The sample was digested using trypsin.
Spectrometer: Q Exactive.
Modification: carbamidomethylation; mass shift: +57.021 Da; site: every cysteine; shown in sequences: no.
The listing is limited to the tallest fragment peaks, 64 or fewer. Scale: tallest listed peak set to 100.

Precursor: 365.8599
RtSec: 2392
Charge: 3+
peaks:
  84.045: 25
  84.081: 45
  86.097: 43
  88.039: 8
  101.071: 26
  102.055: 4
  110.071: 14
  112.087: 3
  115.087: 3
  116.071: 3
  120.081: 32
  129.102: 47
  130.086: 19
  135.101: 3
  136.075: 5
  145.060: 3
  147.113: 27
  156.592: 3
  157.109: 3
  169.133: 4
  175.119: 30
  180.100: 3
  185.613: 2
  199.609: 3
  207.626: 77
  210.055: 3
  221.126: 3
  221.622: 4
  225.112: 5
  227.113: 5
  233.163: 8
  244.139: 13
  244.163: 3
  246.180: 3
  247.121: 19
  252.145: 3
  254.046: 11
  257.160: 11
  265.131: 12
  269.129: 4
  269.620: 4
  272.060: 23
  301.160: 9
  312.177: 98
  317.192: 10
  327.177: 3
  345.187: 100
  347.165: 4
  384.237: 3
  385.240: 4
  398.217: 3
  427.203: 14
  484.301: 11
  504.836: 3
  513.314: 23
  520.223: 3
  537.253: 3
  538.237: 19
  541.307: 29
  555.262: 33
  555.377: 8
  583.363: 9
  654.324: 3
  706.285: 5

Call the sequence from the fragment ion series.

Precursor at m/z 365.8599 and 3+, hence neutral mass 1094.558 Da.

Beginning at water plus a proton (19.018), read the y ions from the C-terminus:
y1 175.119: +156.101 = R
y2 312.177: +137.058 = H
y3 427.203: +115.026 = D
y4 555.262: +128.059 = Q
y5 654.324: +99.062 = V
MH+ - last y ion: 441.24 = a gap (residues unknown)

b series, read from the N-terminus, beginning at a proton (1.007):
b2 244.139: +243.132 = a gap that fits D + K, or R + S (order open)
b3 345.187: +101.048 = T
b5 541.307: +196.120 = a gap that fits P + V (order open)

Given the precursor mass, the b ion at 345.187 and the y ion at 654.324 break bonds that are 97.06 apart: P

So far the sequence reads <243.132>TPVQDHR, with masses in place of the unread parts.

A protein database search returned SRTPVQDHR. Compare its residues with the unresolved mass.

- SR: calculated 243.133, observed 243.132
Its calculated mass is 1094.558 Da, and the precursor gives 1094.558.

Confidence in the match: almost certain, 99%
Labelled peaks:
- b3, 345.187
- y2, 312.177
- y4, 555.262
- y1, 175.119
- b5, 541.307
- immonium Q, 101.071
- immonium Q-NH3, 84.045
- a5, 513.314
- y4-NH3, 538.237
- immonium H, 110.071
- y3, 427.203
- b2, 244.139
- a3, 317.192
- immonium D, 88.039
- b2-NH3, 227.113
- b4(2+), 221.622
- y4-NH3(2+), 269.620
- y4-H2O(2+), 269.129
- b3-H2O, 327.177
- y4-H2O, 537.253
- immonium R-NH3, 112.087
- y5, 654.324
- y2(2+), 156.592
- y1-H2O, 157.109